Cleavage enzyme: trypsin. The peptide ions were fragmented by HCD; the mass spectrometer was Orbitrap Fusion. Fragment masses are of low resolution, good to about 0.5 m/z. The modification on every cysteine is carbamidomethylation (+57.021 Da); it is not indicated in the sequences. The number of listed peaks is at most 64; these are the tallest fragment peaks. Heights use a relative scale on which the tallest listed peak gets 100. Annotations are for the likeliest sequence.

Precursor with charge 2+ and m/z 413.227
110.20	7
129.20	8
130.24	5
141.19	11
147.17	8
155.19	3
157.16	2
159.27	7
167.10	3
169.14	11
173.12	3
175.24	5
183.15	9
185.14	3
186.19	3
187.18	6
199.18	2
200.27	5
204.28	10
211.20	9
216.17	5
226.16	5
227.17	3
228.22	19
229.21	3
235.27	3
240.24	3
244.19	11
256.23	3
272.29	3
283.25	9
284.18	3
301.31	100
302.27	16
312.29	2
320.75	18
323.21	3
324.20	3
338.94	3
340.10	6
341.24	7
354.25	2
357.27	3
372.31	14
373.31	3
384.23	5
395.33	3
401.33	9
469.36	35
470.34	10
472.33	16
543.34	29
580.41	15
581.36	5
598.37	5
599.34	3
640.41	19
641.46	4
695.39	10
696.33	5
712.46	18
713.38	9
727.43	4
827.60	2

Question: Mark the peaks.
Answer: 147.17 y1 +K, 204.28 y2 +G, 301.31 y3 +P, 372.31 y4 +A, 469.36 y5 +P, 598.37 y6 +E, 712.46 y7 +N, 228.22 b2 +IN, 357.27 b3 +E, 129.20 y1-H2O, 283.25 y3-H2O, 354.25 y4-H2O, 580.41 y6-H2O, 695.39 y7-NH3, 211.20 b2-NH3, 200.27 a2, 373.31 y4 isotope, 470.34 y5 isotope, 599.34 y6 isotope, 696.33 y7-NH3 isotope, 713.38 y7 isotope

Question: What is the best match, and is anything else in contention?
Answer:
  INEPAPGK (99%)